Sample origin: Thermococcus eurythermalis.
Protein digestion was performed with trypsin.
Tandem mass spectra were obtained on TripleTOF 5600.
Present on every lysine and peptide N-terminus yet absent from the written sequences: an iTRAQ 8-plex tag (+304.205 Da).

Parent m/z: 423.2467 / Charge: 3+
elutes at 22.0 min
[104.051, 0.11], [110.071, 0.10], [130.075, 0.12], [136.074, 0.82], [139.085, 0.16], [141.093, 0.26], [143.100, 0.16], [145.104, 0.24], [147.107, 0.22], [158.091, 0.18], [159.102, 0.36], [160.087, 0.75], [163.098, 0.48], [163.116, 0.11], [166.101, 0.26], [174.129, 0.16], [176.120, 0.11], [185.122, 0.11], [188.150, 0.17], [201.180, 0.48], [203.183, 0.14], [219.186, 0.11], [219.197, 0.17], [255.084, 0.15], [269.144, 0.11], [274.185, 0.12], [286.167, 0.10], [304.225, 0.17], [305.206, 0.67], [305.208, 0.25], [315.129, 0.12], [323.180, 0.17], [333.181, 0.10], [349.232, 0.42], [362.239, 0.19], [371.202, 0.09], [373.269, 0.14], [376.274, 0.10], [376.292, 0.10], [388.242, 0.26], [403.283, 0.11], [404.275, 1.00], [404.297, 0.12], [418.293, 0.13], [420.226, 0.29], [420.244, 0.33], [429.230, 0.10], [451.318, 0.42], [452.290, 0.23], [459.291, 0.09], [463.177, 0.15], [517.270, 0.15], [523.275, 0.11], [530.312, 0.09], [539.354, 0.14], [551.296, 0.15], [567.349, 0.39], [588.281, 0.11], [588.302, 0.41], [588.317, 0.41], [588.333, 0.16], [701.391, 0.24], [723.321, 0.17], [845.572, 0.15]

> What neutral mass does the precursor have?
Applying (m/z − 1.00728) × 3 yields 1266.718 Da.

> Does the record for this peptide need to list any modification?
No modifications to list.

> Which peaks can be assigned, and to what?
136.074 Y immonium, 158.091 y1-NH3+, 274.185 y2+, 305.208 whole tag, 315.129 int AEN, 371.202 y3-NH3+, 376.292 a1+, 404.275 b1+, 517.270 y4+, 539.354 a2+, 567.349 b2+, 588.317 y5+, 701.391 y6+

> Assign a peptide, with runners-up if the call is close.
VYIAENVR, probability 0.99

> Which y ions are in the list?
y2, y4, y5 and y6.

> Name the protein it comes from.
C/D box methylation guide ribonucleoprotein complex aNOP56 subunit (TEU_00595, A0A097QR59), residues 3 to 10.